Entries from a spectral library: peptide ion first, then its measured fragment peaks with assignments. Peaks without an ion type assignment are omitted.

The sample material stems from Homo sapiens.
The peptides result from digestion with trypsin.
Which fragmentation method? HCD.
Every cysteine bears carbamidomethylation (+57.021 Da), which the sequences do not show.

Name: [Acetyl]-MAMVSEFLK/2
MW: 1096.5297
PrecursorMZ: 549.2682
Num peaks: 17
146.063 204 a1
147.112 178 y1
174.058 336 b1
175.090 174 internal AM-CO
203.084 185 internal AM
245.095 477 b2
260.196 51 y2
376.135 206 b3
407.267 33 y3
427.227 38 y7²⁺
475.205 47 b4
536.305 43 y4
540.266 47 precursor-H2O²⁺
623.338 681 y5
722.405 999 y6
853.447 322 y7
924.481 433 y8
Reliability: high, 99%

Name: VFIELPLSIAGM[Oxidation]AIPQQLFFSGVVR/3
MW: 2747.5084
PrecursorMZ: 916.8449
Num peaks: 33
120.081 390 imm(F)
175.119 180 y1
183.149 84 internal LP-CO
198.122 84 internal PQ-CO
205.064 89 internal GM[Oxidation]
211.144 124 internal LP
215.139 60 internal IE-CO
219.149 360 a2
226.118 300 internal PQ
233.164 97 internal FI-CO
243.132 205 internal IE
247.143 449 b2
261.158 108 internal FI
276.100 210 internal AGM[Oxidation]
280.165 127 internal PLS-H2O
298.175 100 internal PLS
347.138 117 internal AGM[Oxidation]A
354.177 269 internal PQQ
356.216 90 internal IEL
360.227 136 b3
390.202 155 internal FIE
430.276 67 y4
467.258 87 internal IPQQ
489.269 203 b4
503.285 88 internal FIEL
517.308 118 y5
602.354 93 b5
639.354 83 y11²⁺
664.377 218 y6
811.444 300 y7
924.526 222 y8
1052.585 191 y9
1277.696 999 y11
Reliability: high, 99%